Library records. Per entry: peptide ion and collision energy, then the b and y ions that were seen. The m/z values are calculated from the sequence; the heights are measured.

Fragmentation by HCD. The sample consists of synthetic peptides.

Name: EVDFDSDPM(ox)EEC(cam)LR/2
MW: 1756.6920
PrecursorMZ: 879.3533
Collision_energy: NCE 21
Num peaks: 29
175.119 10 y1
229.118 9 b2
288.203 5 y2
344.145 14 b3
448.234 19 y3
475.707 7 y7++
491.214 8 b4
533.221 1 y8++
577.276 13 y4
606.241 16 b5
634.250 4 y10++
693.273 8 b6
706.319 9 y5
707.784 13 y11++
765.298 30 y12++
808.300 28 b7
814.832 2 y13++
853.354 3 y6
950.407 100 y7
1052.388 2 b9
1065.434 29 y8
1152.466 39 y9
1181.430 3 b10
1267.493 37 y10
1310.473 4 b11
1414.561 13 y11
1470.504 1 b12
1529.588 14 y12
1583.588 2 b13

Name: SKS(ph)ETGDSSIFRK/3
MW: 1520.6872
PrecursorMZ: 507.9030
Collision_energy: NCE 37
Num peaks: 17
147.113 14 y1
216.134 48 b2
225.645 3 y3++
282.187 12 y4++
303.214 10 y2
325.703 9 y5++
369.219 19 y6++
450.282 100 y3
455.243 3 y8++
505.767 14 y9++
563.366 55 y4
650.398 50 y5
688.298 7 b12++
737.430 38 y6
852.457 10 y7
909.479 18 y8
1010.527 15 y9

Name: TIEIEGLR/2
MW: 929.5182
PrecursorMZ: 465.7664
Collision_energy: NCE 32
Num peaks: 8
175.119 7 y1
215.139 24 b2
344.182 6 b3
345.224 15 y3
474.267 14 y4
587.351 26 y5
716.394 100 y6
829.478 2 y7

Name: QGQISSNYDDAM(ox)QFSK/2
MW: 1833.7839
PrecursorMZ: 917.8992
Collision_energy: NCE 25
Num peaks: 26
147.113 6 y1
186.087 11 b2
234.145 20 y2
314.146 57 b3
381.213 17 y3
427.230 20 b4
509.272 14 y4
514.262 8 b5
601.294 2 b6
656.307 13 y5
704.788 3 y12++
715.337 4 b7
727.344 14 y6
761.330 7 y13++
825.359 9 y14++
842.371 18 y7
853.870 4 y15++
878.400 2 b8
957.398 34 y8
1108.454 3 b10
1120.462 29 y9
1234.505 29 y10
1321.536 50 y11
1326.527 3 b12
1408.568 100 y12
1521.653 27 y13